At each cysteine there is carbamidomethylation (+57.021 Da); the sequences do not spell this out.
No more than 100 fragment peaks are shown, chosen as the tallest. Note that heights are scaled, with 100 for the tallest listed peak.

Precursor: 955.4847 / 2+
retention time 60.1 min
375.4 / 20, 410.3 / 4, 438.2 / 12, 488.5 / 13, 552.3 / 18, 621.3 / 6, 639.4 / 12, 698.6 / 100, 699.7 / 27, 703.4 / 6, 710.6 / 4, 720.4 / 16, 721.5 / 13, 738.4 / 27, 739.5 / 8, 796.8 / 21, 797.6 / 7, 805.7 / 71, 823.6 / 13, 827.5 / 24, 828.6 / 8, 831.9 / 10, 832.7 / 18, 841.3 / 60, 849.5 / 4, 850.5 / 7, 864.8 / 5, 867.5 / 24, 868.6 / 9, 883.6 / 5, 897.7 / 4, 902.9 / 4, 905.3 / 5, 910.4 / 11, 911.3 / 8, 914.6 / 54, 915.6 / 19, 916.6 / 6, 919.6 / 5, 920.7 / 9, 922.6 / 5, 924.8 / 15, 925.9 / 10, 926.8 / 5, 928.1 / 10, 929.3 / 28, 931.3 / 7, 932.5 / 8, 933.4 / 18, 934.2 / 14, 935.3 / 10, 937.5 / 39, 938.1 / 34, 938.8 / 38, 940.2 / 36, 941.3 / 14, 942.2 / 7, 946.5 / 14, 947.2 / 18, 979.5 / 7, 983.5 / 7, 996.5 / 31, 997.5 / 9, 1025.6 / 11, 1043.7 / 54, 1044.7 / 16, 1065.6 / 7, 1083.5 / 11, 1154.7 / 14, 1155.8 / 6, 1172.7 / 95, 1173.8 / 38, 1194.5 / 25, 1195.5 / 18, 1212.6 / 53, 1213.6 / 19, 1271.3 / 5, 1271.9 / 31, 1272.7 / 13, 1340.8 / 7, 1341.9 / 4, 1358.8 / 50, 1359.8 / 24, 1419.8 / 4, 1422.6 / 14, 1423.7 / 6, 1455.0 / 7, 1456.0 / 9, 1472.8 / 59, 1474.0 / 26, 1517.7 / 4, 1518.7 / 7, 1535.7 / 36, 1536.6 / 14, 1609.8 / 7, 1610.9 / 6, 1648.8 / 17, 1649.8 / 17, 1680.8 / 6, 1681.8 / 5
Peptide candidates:
1) TQAHNSVEESEPIIISR (confidence 99%)
Calculated mass: 1908.9541 Da | Error: +0.4 ppm | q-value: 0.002 | Protein: Arrestin-related trafficking adapter 3 (ALY2, P47029) | Location: 342-358 | Species: Saccharomyces cerevisiae | Order not shown by the fragments: P12-I13, S16-R17
Marked peaks:
ion	m/z
y3	375.4
a4	410.3
b4	438.2
y4	488.5
b5	552.3
b6-H2O	621.3
b6	639.4
y6	698.6
y6 iso1	699.7
a7	710.6
b7-H2O	720.4
b7	738.4
b7 iso1	739.5
y14(2+)	805.7
y7	827.5
y7 iso1	828.6
y15(2+)	841.3
b8-H2O	849.5
b8-NH3	850.5
b8	867.5
b8 iso1	868.6
y8-NH3	897.7
y16(2+)	905.3
y8	914.6
y8 iso1	915.6
precursor-H2O(2+)	946.5
b9-NH3	979.5
b9	996.5
b9 iso1	997.5
y9-H2O	1025.6
y9	1043.7
y9 iso1	1044.7
b10-H2O	1065.6
b10	1083.5
y10-H2O	1154.7
y10-H2O iso1	1155.8
y10	1172.7
y10 iso1	1173.8
b11-H2O	1194.5
b11-H2O iso1	1195.5
b11	1212.6
b11 iso1	1213.6
y11	1271.9
y11 iso1	1272.7
y12-H2O	1340.8
y12-H2O iso1	1341.9
y12	1358.8
y12 iso1	1359.8
b13	1422.6
b13 iso1	1423.7
y13	1472.8
y13 iso1	1474.0
b14-H2O	1517.7
b14	1535.7
b14 iso1	1536.6
y14	1609.8
y14 iso1	1610.9
b15	1648.8
b15 iso1	1649.8
y15	1680.8
y15 iso1	1681.8

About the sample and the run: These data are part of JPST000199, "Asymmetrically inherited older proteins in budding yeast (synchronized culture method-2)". The sample was prepared from Saccharomyces cerevisiae. Sample conditions: run type: fraction series; material: mother cells; time: one synchronized cell cycle from virgin G1 cells; fraction: 6. Proteolysis: trypsin. The instrument was LTQ Orbitrap. Fragment masses are of low resolution, good to about 0.5 m/z.